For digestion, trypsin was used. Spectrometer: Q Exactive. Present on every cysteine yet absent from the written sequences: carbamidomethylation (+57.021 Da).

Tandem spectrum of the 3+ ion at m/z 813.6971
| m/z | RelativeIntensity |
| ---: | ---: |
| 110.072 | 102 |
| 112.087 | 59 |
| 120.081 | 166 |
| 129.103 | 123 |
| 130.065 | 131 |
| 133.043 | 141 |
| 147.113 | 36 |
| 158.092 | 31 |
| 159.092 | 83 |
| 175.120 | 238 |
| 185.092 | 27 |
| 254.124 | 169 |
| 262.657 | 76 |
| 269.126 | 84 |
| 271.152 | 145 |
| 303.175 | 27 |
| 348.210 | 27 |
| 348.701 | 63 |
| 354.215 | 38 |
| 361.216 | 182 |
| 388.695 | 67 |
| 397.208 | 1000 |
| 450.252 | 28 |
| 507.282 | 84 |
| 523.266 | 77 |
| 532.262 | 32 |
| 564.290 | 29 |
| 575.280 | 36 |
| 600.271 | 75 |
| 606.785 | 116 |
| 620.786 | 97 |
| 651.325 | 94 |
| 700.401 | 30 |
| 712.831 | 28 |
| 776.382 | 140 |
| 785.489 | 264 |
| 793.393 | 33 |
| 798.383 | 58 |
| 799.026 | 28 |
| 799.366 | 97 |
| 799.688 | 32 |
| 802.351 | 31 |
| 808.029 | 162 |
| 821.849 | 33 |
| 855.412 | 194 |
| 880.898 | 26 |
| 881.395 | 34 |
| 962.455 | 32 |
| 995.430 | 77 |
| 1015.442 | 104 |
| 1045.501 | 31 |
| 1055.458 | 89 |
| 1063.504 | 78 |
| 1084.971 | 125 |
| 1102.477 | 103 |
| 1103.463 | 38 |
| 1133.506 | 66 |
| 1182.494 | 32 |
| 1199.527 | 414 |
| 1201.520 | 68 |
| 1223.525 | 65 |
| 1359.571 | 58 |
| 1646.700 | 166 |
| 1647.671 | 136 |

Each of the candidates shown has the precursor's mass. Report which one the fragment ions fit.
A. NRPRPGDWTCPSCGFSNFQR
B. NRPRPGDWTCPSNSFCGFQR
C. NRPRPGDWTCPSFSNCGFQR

NRPRPGDWTCPSCGFSNFQR, labeled A.

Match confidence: almost certain
Interpreted peaks:
mz,ion
112.087,Imm-R-NH3
120.081,Imm-F
133.043,Imm-C(cam)
158.092,y1-NH3
159.092,Imm-W
175.120,y1
185.092,internal PS
254.124,b2-NH3
262.657,b4++
271.152,b2
303.175,y2
388.695,b7-NH3++
397.208,b7++
450.252,y3
507.282,b4-NH3
523.266,internal PRPGD
532.262,b9-NH3++
564.290,y4
600.271,y10++
620.786,b10++
651.325,y5
712.831,b12++
776.382,b7-NH3
798.383,y6
808.029,precursor-NH3+++
855.412,y7
962.455,b8-NH3
995.430,b17++
1015.442,y8
1063.504,b9-NH3
1084.971,y18++
1102.477,y9
1182.494,y10-NH3
1199.527,y10
1223.525,b10-NH3
1359.571,y11
1646.700,y13